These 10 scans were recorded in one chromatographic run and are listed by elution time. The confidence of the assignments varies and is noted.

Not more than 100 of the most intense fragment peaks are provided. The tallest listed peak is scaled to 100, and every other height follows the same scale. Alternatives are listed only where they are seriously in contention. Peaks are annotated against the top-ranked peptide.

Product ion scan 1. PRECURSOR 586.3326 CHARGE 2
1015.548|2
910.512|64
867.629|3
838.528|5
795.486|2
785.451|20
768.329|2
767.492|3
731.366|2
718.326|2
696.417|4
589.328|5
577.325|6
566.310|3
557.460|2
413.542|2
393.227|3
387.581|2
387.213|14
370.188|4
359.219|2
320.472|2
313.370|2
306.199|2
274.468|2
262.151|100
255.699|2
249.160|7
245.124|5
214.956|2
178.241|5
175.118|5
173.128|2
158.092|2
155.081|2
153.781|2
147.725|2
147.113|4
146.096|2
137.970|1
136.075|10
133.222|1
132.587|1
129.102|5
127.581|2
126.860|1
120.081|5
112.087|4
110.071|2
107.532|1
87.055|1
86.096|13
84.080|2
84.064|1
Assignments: [(175.118, "y1 +R"), (262.151, "y2 +S"), (589.328, "y5 +LVD"), (785.451, "y7 +PV"), (393.227, "y7 2+"), (387.213, "b3 +[Delta:H(2)C(2)]-FGR"), (696.417, "b6 +PVL"), (795.486, "b7 +V"), (910.512, "b8 +D"), (158.092, "y1-NH3"), (245.124, "y2-NH3"), (370.188, "b3-NH3"), (566.310, "b5-NH3"), (146.096, "a1"), (359.219, "a3"), (767.492, "a7"), (577.325, "parent-H2O 2+"), (86.096, "imm L/I"), (112.087, "imm R-NH3"), (120.081, "imm F")]
Rank 1: [Delta:H(2)C(2)]-FGRPVLVDSR
Match confidence: 85%

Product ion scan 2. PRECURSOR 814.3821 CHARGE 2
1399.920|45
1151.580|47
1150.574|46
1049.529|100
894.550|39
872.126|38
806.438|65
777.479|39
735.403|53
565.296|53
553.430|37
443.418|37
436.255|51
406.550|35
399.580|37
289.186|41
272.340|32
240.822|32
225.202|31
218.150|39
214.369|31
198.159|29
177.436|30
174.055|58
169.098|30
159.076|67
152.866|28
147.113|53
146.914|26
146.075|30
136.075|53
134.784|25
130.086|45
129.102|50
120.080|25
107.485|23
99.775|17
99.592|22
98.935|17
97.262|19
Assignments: [(147.113, "y1 +K"), (218.150, "y2 +A"), (289.186, "y3 +A"), (436.255, "y4 +F"), (565.296, "y5 +E"), (735.403, "y7 +AV"), (806.438, "y8 +A"), (1049.529, "y11 +GDA"), (1150.574, "y12 +T"), (129.102, "y1-H2O"), (130.086, "y1-NH3"), (120.080, "imm F"), (1151.580, "y12 M+1")]
Rank 1: MGTWTGDAAAVEFAAK via the M+2 peak
Match confidence: 90%

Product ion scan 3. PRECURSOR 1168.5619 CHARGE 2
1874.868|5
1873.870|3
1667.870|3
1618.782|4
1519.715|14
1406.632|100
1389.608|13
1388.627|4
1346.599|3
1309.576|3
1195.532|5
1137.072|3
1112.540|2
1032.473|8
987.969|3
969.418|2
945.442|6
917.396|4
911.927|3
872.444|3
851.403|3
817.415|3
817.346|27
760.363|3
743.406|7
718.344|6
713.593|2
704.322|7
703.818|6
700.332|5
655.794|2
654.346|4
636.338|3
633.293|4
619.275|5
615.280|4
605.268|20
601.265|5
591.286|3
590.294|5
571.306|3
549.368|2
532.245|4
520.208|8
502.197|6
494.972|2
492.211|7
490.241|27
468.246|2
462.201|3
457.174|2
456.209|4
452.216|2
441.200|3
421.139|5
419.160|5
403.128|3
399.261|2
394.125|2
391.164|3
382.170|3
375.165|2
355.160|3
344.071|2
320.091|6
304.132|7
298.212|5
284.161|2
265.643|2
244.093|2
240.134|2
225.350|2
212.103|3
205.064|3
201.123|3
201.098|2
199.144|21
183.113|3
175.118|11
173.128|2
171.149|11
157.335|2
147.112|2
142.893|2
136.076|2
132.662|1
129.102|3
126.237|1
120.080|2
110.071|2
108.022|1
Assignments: [(175.118, "y1 +R"), (490.241, "y3 +WE"), (605.268, "y4 +D"), (817.346, "y6 +PD"), (945.442, "y7 +K"), (1032.473, "y8 +S"), (1195.532, "y9 +Y"), (1309.576, "y10 +N"), (1406.632, "y11 +P"), (703.818, "y11 2+"), (1519.715, "y12 +I"), (760.363, "y12 2+"), (1618.782, "y13 +V"), (911.927, "y15 2+ +GM[Oxidation]"), (199.144, "b2 +VV"), (298.212, "b3 +V"), (399.261, "b4 +T"), (571.306, "b6 +N[Deamidated]G"), (718.344, "b7 +M[Oxidation]"), (817.415, "b8 +V"), (1388.627, "y11-H2O"), (1389.608, "y11-NH3"), (1873.870, "y16-CH4SO"), (654.346, "b7-CH4SO"), (700.332, "b7-H2O"), (1667.870, "b16-CH4SO"), (171.149, "a2"), (173.128, "internal-VT-CO"), (183.113, "internal-VT-H2O"), (201.123, "internal-VT"), (205.064, "internal-GM[Oxidation]"), (212.103, "internal-PN"), (304.132, "internal-GM[Oxidation]V"), (320.091, "internal-N[Deamidated]GM[Oxidation]"), (375.165, "internal-PNY"), (419.160, "internal-N[Deamidated]GM[Oxidation]V"), (421.139, "internal-TN[Deamidated]GM[Oxidation]"), (456.209, "internal-KPDD"), (462.201, "internal-PNYS"), (590.294, "internal-PNYSK"), (136.076, "imm Y"), (704.322, "y11 2+ M+1"), (1874.868, "y16-CH4SO M+1")]
Rank 1: VVVTN[Deamidated]GM[Oxidation]VIPNYSKPDDWER
Match confidence: 98%

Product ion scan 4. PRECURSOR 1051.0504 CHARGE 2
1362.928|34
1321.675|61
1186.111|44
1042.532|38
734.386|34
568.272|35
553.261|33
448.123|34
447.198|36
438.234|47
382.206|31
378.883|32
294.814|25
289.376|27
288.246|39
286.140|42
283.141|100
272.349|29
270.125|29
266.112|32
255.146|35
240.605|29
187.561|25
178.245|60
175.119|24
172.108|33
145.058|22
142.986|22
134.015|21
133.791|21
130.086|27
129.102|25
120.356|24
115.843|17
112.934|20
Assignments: [(438.234, "y3 +YQK"), (553.261, "y4 +D"), (1321.675, "y11"), (283.141, "b2 +[Delta:H(2)C(2)]-QQ"), (382.206, "b3 +V"), (568.272, "b5 +GE"), (129.102, "y1-H2O"), (130.086, "y1-NH3"), (266.112, "b2-NH3"), (255.146, "a2"), (1042.532, "parent-NH3 2+"), (286.140, "internal-VGE")]
Rank 1: [Delta:H(2)C(2)]-QQVGEVLGEKINVQDYQK
Match confidence: 40%

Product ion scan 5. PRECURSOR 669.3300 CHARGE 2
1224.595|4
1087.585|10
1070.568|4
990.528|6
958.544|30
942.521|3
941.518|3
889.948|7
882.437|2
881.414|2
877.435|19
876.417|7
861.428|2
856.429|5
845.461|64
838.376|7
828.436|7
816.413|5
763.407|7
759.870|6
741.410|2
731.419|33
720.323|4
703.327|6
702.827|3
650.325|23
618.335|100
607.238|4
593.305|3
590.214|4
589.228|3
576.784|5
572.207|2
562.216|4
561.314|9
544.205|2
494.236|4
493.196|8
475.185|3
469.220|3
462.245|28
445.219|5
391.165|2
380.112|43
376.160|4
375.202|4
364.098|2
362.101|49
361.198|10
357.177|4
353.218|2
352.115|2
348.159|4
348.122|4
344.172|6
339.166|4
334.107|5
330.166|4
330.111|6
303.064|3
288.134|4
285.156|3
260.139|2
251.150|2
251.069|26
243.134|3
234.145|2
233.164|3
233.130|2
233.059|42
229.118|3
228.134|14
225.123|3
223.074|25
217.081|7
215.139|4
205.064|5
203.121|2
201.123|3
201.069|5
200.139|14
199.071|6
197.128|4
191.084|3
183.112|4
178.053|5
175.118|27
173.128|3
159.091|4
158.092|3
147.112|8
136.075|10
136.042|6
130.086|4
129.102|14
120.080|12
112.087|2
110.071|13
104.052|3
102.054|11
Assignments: [(175.118, "y1 +R"), (361.198, "y2 +W"), (462.245, "y3 +T"), (561.314, "y4 +V"), (618.335, "y5 +G"), (731.419, "y6 +I"), (845.461, "y7 +N"), (958.544, "y8 +L"), (1087.585, "y9 +E"), (251.069, "b2 +M[Dioxidation]S"), (380.112, "b3 +E"), (493.196, "b4 +L"), (607.238, "b5 +N"), (720.323, "b6 +I"), (876.417, "b8 +GV"), (158.092, "y1-NH3"), (344.172, "y2-NH3"), (445.219, "y3-NH3"), (828.436, "y7-NH3"), (941.518, "y8-NH3"), (1070.568, "y9-NH3"), (233.059, "b2-H2O"), (362.101, "b3-H2O"), (475.185, "b4-H2O"), (589.228, "b5-H2O"), (590.214, "b5-NH3"), (136.042, "a1"), (223.074, "a2"), (352.115, "a3"), (173.128, "internal-VT-CO"), (183.112, "internal-VT-H2O"), (199.071, "internal-SE-H2O"), (200.139, "internal-LN-CO"), (201.123, "internal-VT"), (215.139, "internal-EL-CO"), (217.081, "internal-SE"), (225.123, "internal-EL-H2O"), (228.134, "internal-LN"), (243.134, "internal-EL"), (260.139, "internal-TW-CO"), (285.156, "internal-NIG"), (288.134, "internal-TW"), (330.166, "internal-SEL"), (339.166, "internal-ELN-H2O"), (357.177, "internal-ELN"), (102.054, "imm E"), (104.052, "imm M"), (112.087, "imm R-NH3"), (159.091, "imm W")]
Rank 1: M[Dioxidation]SELNIGVTWR
Match confidence: 85%

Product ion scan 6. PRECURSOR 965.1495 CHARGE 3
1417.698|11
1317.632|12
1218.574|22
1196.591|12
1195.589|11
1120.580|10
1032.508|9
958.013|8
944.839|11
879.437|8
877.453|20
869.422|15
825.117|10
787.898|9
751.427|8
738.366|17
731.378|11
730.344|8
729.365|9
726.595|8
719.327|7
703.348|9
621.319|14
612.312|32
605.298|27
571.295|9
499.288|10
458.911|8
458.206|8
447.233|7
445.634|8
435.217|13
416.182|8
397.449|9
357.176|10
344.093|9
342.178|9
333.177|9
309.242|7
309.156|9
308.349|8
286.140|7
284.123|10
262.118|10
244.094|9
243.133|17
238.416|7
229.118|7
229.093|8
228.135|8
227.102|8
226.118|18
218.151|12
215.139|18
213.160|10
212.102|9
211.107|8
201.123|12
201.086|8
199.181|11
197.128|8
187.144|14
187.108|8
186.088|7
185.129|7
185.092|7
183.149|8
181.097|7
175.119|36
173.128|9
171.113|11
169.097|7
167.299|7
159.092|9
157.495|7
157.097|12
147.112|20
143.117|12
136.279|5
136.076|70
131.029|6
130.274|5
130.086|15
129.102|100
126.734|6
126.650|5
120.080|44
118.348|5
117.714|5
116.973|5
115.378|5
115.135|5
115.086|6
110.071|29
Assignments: [(147.112, "y1 +K"), (605.298, "y5"), (719.327, "y6 +N"), (1032.508, "y9 +IAE"), (1218.574, "y11 +GE"), (1317.632, "y12 +V"), (869.422, "b7"), (435.217, "b7 2+"), (621.319, "b11 2+"), (738.366, "b13 2+ +YA"), (787.898, "b14 2+ +V"), (129.102, "y1-H2O"), (130.086, "y1-NH3"), (181.097, "y3-H2O 2+"), (416.182, "y7-NH3 2+"), (612.312, "b11-H2O 2+"), (729.365, "b13-H2O 2+"), (286.140, "internal-VGE"), (110.071, "imm H"), (120.080, "imm F"), (136.076, "imm Y")]
Rank 1: AFREHIDLTGTYAVVGEIAENPETMK via the M+2 peak
Match confidence: 90%

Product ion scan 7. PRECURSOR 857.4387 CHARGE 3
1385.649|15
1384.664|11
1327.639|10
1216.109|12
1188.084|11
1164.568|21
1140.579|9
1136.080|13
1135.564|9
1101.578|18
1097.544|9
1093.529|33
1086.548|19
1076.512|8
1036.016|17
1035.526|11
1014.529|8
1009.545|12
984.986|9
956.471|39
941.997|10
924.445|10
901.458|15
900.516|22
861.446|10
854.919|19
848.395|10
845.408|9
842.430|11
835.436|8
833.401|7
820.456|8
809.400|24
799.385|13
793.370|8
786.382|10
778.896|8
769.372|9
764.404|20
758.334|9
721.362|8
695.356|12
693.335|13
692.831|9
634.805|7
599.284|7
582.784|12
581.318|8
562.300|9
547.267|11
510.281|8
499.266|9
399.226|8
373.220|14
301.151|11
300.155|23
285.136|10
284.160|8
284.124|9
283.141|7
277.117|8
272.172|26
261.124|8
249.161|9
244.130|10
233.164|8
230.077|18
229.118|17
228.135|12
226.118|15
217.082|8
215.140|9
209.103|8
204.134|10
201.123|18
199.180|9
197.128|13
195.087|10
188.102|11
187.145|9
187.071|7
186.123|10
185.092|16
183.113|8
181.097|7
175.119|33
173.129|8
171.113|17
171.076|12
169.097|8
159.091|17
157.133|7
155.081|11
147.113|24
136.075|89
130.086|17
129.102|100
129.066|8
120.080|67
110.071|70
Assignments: [(175.119, "y1 +R"), (764.404, "y7"), (901.458, "y8 +H"), (1014.529, "y9 +L"), (1101.578, "y10 +S"), (786.382, "y14 2+"), (854.919, "y15 2+ +H"), (984.986, "y17 2+ +FL"), (1035.526, "y18 2+ +T"), (1135.564, "y20 2+ +VT"), (171.113, "b2 +LG"), (300.155, "b3 +E"), (399.226, "b4 +V"), (1097.544, "b20 2+"), (499.266, "y9-NH3 2+"), (769.372, "b14-H2O 2+"), (110.071, "imm H"), (120.080, "imm F")]
Rank 1: LGEVTTFLHEFGHSLHGIFANSR via the M+1 peak
Match confidence: 99%

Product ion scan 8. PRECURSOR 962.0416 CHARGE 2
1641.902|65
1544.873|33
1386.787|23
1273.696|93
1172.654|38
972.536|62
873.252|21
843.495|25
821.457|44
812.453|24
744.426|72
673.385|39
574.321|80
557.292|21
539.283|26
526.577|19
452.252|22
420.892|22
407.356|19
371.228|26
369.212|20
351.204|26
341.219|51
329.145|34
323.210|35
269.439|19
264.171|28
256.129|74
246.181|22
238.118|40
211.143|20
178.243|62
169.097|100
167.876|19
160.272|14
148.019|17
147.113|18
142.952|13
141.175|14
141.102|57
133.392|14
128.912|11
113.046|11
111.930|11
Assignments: [(147.113, "y1 +K"), (246.181, "y2 +V"), (574.321, "y5 +GQE[Methyl]"), (673.385, "y6 +V"), (744.426, "y7 +A"), (843.495, "y8 +V"), (972.536, "y9 +E"), (1172.654, "y11 +SI"), (1273.696, "y12 +T"), (1386.787, "y13 +I"), (1544.873, "y15 +GT"), (1641.902, "y16 +P"), (821.457, "y16 2+"), (169.097, "b2 +AP"), (371.228, "y3-H2O"), (557.292, "y5-NH3"), (812.453, "y16-H2O 2+"), (264.171, "b3-H2O"), (141.102, "a2"), (211.143, "internal-PL"), (238.118, "internal-PGT-H2O"), (256.129, "internal-PGT"), (329.145, "internal-GQE[Methyl]"), (369.212, "internal-LPGT")]
Rank 1: APLPGTITSIEVAVGQE[Methyl]VK
Match confidence: 90%

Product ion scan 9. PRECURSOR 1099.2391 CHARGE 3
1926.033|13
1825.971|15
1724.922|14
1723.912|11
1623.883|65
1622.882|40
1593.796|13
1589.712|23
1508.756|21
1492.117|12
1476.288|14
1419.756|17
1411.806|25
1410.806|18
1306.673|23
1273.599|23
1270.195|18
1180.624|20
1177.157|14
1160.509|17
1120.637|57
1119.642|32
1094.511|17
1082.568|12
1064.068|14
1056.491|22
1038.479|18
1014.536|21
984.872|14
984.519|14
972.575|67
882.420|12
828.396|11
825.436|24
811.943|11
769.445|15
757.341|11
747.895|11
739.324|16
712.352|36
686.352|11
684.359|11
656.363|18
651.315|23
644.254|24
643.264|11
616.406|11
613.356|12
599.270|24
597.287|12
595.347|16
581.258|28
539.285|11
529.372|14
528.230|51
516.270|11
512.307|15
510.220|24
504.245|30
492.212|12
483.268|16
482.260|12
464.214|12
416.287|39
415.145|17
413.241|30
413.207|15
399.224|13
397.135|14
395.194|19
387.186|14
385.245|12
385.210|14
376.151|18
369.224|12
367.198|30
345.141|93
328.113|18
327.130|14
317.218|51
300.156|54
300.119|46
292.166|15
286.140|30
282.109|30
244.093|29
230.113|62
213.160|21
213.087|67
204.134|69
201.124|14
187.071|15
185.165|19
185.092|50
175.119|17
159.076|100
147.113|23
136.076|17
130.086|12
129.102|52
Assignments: [(147.113, "y1 +K"), (204.134, "y2 +G"), (317.218, "y3 +I"), (416.287, "y4 +V"), (529.372, "y5 +I"), (616.406, "y6 +S"), (972.575, "y10"), (1119.642, "y11 +F"), (1410.806, "y13 +YK"), (1622.882, "y15 +PD"), (811.943, "y15 2+"), (1723.912, "y16 +T"), (1926.033, "y18 +TT"), (159.076, "b2 +TG"), (230.113, "b3 +A"), (345.141, "b4 +D"), (644.254, "b7 +PDS"), (757.341, "b8 +I"), (1056.491, "b11 +DAL"), (129.102, "y1-H2O"), (130.086, "y1-NH3"), (327.130, "b4-H2O"), (739.324, "b8-H2O"), (1038.479, "b11-H2O"), (244.093, "internal-GAD"), (282.109, "internal-PDS-H2O"), (286.140, "internal-PST"), (300.119, "internal-PDS"), (300.156, "internal-IDA"), (328.113, "internal-DPD"), (376.151, "internal-PDY"), (387.186, "internal-SIDA"), (413.207, "internal-PDSI"), (413.241, "internal-IDAL"), (415.145, "internal-DPDS"), (504.245, "internal-PDYK"), (528.230, "internal-PDSID"), (599.270, "internal-PDSIDA"), (651.315, "internal-PDYKF"), (136.076, "imm Y"), (1120.637, "y11 M+1"), (1411.806, "y13 M+1"), (1623.883, "y15 M+1"), (1724.922, "y16 M+1")]
Rank 1: TGADPDSIDALIVTTTTPDYKFPSTASIVIGK via the M+1 peak
Match confidence: 99%

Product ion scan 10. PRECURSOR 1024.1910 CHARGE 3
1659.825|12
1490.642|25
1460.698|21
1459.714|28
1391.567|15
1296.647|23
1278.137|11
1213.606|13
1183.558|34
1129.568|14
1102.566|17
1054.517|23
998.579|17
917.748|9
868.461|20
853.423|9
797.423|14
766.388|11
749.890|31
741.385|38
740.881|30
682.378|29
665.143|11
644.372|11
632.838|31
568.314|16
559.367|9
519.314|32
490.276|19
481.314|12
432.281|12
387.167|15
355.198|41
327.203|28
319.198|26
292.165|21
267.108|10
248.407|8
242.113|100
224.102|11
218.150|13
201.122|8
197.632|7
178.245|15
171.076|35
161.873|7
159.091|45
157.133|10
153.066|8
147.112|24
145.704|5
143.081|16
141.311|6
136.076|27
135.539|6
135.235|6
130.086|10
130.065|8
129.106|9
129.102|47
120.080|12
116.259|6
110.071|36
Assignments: [(147.112, "y1 +K"), (218.150, "y2 +A"), (319.198, "y3 +T"), (432.281, "y4 +L"), (519.314, "y5 +S"), (682.378, "y6 +Y"), (868.461, "y7 +W"), (1054.517, "y9 +GE"), (1183.558, "y10 +E"), (1296.647, "y11 +L"), (1459.714, "y12 +Y"), (1659.825, "y14 +SL"), (171.076, "b2 +[Acetyl]-GA"), (242.113, "b3 +A"), (355.198, "b4 +I"), (568.314, "b11 2+"), (632.838, "b12 2+ +E"), (749.890, "b14 2+ +FS"), (129.102, "y1-H2O"), (130.086, "y1-NH3"), (201.122, "y2-NH3"), (153.066, "b2-H2O"), (224.102, "b3-H2O"), (797.423, "b8-NH3"), (740.881, "b14-H2O 2+"), (143.081, "a2"), (327.203, "a4"), (267.108, "internal-HE"), (292.165, "internal-YK"), (490.276, "internal-PAALH"), (110.071, "imm H"), (120.080, "imm F"), (136.076, "imm Y"), (159.091, "imm W"), (741.385, "b14-H2O 2+ M+1")]
Rank 1: [Acetyl]-GAAIYKPAALHEFSLYLEGEWYSLTAK
Match confidence: 90%

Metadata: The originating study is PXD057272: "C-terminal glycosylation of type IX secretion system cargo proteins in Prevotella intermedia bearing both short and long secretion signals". Biological source: Prevotella intermedia ATCC 25611 = DSM 20706. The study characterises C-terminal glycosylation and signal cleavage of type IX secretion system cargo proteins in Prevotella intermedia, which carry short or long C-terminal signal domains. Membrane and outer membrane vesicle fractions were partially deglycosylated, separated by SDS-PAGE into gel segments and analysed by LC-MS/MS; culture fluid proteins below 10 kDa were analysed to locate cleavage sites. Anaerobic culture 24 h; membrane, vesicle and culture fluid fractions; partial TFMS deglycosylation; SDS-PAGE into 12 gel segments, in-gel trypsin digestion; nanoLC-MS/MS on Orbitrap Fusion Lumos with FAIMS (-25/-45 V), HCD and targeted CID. Experimental condition: strain: ATCC 25611; medium: brain-heart infusion and tryptic soy broth with hemin, vitamin K and cysteine; time: 24 h growth. The digest was prepared with trypsin. Instrument | Orbitrap Fusion Lumos.